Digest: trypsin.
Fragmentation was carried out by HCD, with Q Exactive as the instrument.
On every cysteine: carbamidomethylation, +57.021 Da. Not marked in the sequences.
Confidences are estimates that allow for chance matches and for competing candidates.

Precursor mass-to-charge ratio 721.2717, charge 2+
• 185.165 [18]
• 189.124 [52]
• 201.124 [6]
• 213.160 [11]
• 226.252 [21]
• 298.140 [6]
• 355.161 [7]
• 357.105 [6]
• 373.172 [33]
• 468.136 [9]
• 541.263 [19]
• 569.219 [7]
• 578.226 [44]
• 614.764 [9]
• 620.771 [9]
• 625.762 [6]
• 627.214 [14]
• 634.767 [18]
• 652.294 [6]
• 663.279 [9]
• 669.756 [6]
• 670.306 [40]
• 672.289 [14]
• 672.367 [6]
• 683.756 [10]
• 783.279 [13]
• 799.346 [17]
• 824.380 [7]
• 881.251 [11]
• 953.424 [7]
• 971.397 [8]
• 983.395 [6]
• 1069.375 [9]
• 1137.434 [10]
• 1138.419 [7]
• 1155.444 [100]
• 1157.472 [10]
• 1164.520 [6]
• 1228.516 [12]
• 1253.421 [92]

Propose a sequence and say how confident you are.
KDEPAEES(ph)DGDLG - 99%

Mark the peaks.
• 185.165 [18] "?"
• 189.124 [52] "y2"
• 201.124 [6] "?"
• 213.160 [11] "?"
• 226.252 [21] "?"
• 298.140 [6] "internal EPA"
• 355.161 [7] "b3-H2O"
• 357.105 [6] "?"
• 373.172 [33] "b3"
• 468.136 [9] "?"
• 541.263 [19] "b5"
• 569.219 [7] "?"
• 578.226 [44] "b11-H3PO4(2+)"
• 614.764 [9] "?"
• 620.771 [9] "?"
• 625.762 [6] "?"
• 627.214 [14] "b11(2+)"
• 634.767 [18] "b12-H3PO4(2+)"
• 652.294 [6] "b6-H2O"
• 663.279 [9] "?"
• 669.756 [6] "?"
• 670.306 [40] "b6"
• 672.289 [14] "precursor-H3PO4(2+)"
• 672.367 [6] "?"
• 683.756 [10] "b12(2+)"
• 783.279 [13] "?"
• 799.346 [17] "b7"
• 824.380 [7] "?"
• 881.251 [11] "?"
• 953.424 [7] "?"
• 971.397 [8] "y10-H3PO4"
• 983.395 [6] "b9-H3PO4"
• 1069.375 [9] "y10"
• 1137.434 [10] "?"
• 1138.419 [7] "?"
• 1155.444 [100] "b11-H3PO4"
• 1157.472 [10] "?"
• 1164.520 [6] "?"
• 1228.516 [12] "?"
• 1253.421 [92] "b11"

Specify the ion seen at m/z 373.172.
The peak at m/z 373.172 comes from b3, that is, the first 3 residues (KDE), charge 1+.

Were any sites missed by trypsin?
The count is 1, after K1.

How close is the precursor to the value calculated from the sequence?
The m/z calculates to 721.2720, so the error is -0.4 ppm.